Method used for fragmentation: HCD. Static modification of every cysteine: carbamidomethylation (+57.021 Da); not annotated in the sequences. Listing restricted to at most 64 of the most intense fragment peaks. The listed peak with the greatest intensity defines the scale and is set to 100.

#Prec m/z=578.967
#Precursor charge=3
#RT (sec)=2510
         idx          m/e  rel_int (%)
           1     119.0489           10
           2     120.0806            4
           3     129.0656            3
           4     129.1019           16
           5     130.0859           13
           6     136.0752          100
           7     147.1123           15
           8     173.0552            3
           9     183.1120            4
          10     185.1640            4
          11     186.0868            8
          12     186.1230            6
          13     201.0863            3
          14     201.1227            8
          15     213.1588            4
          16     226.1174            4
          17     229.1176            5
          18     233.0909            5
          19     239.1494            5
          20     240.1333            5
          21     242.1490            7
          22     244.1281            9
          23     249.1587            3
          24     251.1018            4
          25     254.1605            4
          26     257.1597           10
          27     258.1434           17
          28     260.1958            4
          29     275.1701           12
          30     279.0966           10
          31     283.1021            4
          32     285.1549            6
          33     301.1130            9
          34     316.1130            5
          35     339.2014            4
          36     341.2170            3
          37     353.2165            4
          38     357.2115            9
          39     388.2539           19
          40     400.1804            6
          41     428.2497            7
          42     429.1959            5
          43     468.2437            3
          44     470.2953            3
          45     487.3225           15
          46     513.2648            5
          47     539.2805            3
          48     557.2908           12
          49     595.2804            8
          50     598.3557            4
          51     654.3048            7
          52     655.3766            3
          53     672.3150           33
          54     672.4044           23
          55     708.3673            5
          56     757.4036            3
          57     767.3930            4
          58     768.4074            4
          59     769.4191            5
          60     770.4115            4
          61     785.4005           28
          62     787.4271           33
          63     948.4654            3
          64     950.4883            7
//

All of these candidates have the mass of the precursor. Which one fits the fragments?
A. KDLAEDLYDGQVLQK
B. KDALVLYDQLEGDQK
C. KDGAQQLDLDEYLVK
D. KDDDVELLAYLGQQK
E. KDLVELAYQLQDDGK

Result: A, KDLAEDLYDGQVLQK. b and y ions that find a matching peak: 14 for A, 4 for B, 2 for C, 3 for D and 3 for E.

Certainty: 0.99
Peaks accounted for:
m/z 136.0752: imm. Y
m/z 787.4271: y7
m/z 672.3150: b6
m/z 785.4005: b7
m/z 672.4044: y6
m/z 388.2539: y3
m/z 258.1434: y2-NH3
m/z 129.1019: y1-H2O
m/z 487.3225: y4
m/z 147.1123: y1
m/z 130.0859: y1-NH3
m/z 275.1701: y2
m/z 557.2908: b5
m/z 257.1597: y2-H2O
m/z 279.0966: int. YD
m/z 357.2115: b3
m/z 244.1281: b2
m/z 301.1130: int. DGQ
m/z 201.1227: int. DL-CO
m/z 186.0868: int. GQ
m/z 950.4883: y8
m/z 428.2497: b4
m/z 242.1490: int. LQ
m/z 654.3048: b6-H2O
m/z 400.1804: int. DGQV
m/z 285.1549: int. GQV
m/z 316.1130: int. AED
m/z 769.4191: y7-H2O
m/z 429.1959: int. DLAE
m/z 229.1176: int. DL
m/z 767.3930: b7-H2O
m/z 339.2014: b3-H2O
m/z 598.3557: y5-NH3
m/z 185.1640: int. VL-CO
m/z 251.1018: int. YD-CO
m/z 226.1174: b2-H2O
m/z 213.1588: int. VL
m/z 539.2805: b5-H2O
m/z 470.2953: y4-NH3
m/z 655.3766: y6-NH3
m/z 173.0552: int. DG
m/z 341.2170: int. QVL
m/z 948.4654: b8
m/z 201.0863: int. AE
m/z 757.4036: a7